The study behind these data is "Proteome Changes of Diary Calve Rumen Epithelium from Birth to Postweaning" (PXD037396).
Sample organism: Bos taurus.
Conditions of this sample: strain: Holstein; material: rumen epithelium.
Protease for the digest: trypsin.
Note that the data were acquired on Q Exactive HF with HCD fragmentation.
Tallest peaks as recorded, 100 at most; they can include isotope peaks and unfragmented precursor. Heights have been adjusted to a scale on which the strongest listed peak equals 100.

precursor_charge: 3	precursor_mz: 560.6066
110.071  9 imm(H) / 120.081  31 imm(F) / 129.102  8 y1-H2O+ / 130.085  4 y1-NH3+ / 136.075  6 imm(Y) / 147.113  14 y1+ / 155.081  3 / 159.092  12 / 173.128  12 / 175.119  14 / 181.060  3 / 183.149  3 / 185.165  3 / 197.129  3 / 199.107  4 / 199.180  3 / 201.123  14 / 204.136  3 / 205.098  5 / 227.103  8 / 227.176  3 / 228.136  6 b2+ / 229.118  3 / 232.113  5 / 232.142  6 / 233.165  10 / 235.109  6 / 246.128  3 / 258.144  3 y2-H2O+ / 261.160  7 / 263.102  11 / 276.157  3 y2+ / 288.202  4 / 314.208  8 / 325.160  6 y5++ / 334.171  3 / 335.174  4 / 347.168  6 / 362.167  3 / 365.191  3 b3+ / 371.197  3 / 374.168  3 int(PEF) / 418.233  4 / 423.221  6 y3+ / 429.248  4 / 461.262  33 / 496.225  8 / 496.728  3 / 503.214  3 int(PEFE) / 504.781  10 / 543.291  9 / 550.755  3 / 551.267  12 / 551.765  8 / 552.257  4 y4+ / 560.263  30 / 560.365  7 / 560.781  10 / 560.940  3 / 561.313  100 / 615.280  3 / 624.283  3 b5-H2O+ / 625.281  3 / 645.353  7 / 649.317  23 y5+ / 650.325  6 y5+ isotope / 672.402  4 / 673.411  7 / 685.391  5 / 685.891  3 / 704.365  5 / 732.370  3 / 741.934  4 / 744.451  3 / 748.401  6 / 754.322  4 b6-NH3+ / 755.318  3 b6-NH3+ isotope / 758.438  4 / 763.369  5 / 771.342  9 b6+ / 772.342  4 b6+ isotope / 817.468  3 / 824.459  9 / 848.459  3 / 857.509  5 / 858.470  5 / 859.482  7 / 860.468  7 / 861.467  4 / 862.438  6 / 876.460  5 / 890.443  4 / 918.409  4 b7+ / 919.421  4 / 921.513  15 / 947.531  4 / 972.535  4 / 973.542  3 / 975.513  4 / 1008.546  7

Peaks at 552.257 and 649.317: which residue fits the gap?
The two peaks differ by 97.060; this matches proline (P), residue mass 97.053.

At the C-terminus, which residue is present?
It is lysine (K).

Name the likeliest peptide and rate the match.
QVHYNEFIPEFEK
Confidence: 99%
Alternative assignments: none close
Likely co-fragmented peptide: FDVINLAAEK (2+, m/z 560.30): b2+ 263.102, y6+ 645.353, y7+ 758.438, y8+ 857.509, y9+ 972.535